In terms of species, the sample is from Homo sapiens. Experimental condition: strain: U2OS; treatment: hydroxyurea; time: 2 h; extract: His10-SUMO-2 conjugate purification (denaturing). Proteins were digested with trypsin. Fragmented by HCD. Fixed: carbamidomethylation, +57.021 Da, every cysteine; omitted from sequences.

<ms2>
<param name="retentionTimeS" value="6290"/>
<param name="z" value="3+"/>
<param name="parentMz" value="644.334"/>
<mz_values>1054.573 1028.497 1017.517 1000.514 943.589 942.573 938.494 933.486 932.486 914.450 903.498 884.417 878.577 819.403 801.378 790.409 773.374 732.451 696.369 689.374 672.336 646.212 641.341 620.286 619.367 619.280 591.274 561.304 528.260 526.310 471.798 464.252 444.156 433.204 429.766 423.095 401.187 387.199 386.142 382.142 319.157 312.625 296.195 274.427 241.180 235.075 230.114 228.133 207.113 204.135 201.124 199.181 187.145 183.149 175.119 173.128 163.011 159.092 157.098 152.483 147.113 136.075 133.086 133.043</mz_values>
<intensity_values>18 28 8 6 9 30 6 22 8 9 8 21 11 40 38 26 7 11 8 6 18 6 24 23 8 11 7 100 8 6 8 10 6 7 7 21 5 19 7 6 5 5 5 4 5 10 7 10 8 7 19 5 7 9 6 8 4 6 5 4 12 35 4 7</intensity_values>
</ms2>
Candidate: (+43.01)-AYHLLCLNLTQPPYGK, 0.99
Elemental formula: C88H135N23O24S
Intensity explained: 51%
Backbone bonds with an ion: 11 of 15
Source protein: Histone-lysine N-methyltransferase NSD3 (NSD3, Q9BZ95)
Species: Homo sapiens
Observed mass: 1929.980 Da
Peak assignments:
147.11	y1
204.14	y2
464.25	y4
561.30	y5
689.37	y6
790.41	y7
903.50	y8
1017.52	y9
528.26	b4
641.34	b5
801.38	b6
401.19	b6²⁺
914.45	b7
1028.50	b8
672.34	y6-NH3
773.37	y7-NH3
387.20	y7-NH3²⁺
1000.51	y9-NH3
884.42	b15-NH3²⁺
228.13	int LN
230.11	int TQ
133.04	imm(C(cam))
136.08	imm(Y)